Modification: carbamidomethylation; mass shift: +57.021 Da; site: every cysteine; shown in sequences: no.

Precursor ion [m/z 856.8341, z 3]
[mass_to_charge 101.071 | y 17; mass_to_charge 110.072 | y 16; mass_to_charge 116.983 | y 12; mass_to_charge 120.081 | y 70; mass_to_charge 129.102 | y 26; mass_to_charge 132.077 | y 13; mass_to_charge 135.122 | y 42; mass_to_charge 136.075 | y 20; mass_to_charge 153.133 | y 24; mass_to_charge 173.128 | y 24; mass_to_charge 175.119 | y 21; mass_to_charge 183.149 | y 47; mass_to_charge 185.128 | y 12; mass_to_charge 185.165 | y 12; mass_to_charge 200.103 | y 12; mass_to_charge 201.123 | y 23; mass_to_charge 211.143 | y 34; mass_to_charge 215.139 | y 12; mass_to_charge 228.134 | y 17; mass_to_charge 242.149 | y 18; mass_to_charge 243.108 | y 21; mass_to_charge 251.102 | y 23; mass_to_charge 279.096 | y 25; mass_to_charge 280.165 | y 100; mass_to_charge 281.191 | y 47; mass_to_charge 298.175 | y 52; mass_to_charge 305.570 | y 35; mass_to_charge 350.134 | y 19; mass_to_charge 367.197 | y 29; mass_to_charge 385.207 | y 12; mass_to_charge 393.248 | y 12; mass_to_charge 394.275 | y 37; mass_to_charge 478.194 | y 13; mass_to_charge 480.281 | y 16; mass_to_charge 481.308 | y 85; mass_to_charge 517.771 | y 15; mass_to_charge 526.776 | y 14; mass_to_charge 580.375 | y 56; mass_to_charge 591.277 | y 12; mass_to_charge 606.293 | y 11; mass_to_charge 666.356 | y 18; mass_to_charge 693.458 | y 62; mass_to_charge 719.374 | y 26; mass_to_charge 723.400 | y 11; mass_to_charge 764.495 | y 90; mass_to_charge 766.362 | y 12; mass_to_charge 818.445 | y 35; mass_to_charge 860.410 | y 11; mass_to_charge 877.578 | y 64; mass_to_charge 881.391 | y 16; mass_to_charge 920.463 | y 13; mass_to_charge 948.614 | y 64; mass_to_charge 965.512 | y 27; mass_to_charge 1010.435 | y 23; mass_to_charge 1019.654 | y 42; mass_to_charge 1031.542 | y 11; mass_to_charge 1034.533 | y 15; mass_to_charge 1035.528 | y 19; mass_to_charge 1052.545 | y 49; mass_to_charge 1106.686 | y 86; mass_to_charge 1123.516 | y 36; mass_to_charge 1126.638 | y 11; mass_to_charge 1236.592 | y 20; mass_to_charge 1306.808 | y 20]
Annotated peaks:
y(1)	153.133
y(3)	281.191
y(4)	394.275
y(5)	481.308
y(6)	580.375
y(7)	693.458
y(8)	764.495
y(9)	877.578
y(10)	948.614
y(11)	1019.654
y(12)	1106.686
y(14)	1306.808
b(2)	243.108
b(5)	606.293
b(6)	719.374
b(7)	818.445
b(8)	965.512
b(9)	1052.545
b(9)++	526.776
y(1)-H2O	135.122
b(9)-H2O	1034.533
b(9)-H2O++	517.771
b(12)-H2O++	666.356
int(LS-CO)	173.128
int(PL-CO)	183.149
int(AL)	185.128
int(LS)	201.123
int(PL)	211.143
int(NI)	228.134
int(LGA)	242.149
int(SPL-H2O)	280.165
int(SPL)	298.175
int(SPLS)	385.207
imm Q	101.071
imm F	120.081
b(9)-H2O iso1	1035.528
Peptide matches: {"NQDK(+6)NIVFSPLSISAALALVSLGAK(+6)": "99%"}
Modifications: a heavy SILAC label on K4 and a heavy SILAC label on K25
Molecular formula: C103[13C]12H194N30O35
Monoisotopic mass: 2567.4725 Da
Precursor mass error: +3.1 ppm
Cleavages seen: 18 of 24
Species: Mus musculus
Neutral mass: 2567.480 Da
Residues the ladder does not order: N1-Q2, D3-N5, P10-L11, S12-I13, G23-A24

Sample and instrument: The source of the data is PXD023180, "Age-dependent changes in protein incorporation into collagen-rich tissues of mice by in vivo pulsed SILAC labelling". The sample under study is from Mus musculus. Bone/cartilage: DTT/IAA, 4 M GuHCl, trypsin; plasma and cryomilled skin: urea/SDS extraction, methanol/chloroform precipitation, trypsin; C18 SPE. Nano-LC (50 cm EASY-Spray, 60 min gradient) on Orbitrap Fusion Lumos or Q Exactive HF. Conditions of this sample: treatment: pulsed SILAC heavy lysine diet. Proteolytic enzyme: trypsin. These are HCD spectra.